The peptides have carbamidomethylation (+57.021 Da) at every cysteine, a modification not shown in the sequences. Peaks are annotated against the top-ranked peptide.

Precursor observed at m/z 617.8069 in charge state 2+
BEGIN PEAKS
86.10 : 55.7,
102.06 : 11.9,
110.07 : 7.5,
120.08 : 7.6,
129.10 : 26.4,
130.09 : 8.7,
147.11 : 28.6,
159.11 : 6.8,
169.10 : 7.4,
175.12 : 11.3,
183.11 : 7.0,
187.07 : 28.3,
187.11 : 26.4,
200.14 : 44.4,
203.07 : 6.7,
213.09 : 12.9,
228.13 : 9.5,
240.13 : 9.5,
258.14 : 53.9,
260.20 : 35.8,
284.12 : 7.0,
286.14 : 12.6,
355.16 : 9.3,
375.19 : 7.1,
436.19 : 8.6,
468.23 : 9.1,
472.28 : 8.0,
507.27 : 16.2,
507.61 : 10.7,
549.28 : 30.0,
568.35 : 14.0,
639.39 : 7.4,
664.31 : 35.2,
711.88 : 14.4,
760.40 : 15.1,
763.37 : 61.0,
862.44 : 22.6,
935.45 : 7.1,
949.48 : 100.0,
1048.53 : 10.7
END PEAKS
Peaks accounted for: 175.12 y1; 436.19 y3; 549.28 y4; 664.31 y5; 763.37 y6; 862.44 y7; 949.48 y8; 187.07 b2; 286.14 b3; 355.16 b4-H2O; 258.14 a3; 159.11 int VS-CO; 169.10 int VS-H2O; 187.11 int VS; 86.10 imm(L/I)
Top candidate: AN(+0.98)VSVVDLTCR (confidence 99%)
Modified residues: deamidation on N2
Elemental formula: C50H87N15O19S
Calculated monoisotopic mass: 1233.6023 Da
Mass error: -2.5 ppm
Source protein: Glyceraldehyde-3-phosphate dehydrogenase (GAPDH, P04406)
Order not fixed by the main ion series: A1-N2, T9-C10

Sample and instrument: The analysed material came from Homo sapiens. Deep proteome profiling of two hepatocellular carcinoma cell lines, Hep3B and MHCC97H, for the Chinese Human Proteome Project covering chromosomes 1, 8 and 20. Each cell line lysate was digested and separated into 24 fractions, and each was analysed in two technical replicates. Sample conditions: run type: fraction series; strain: Hep3B; material: cells; health: hepatocellular carcinoma; method: Q Exactive, data-dependent LC-MS/MS; fraction: fraction 1. How were the ions fragmented? By HCD.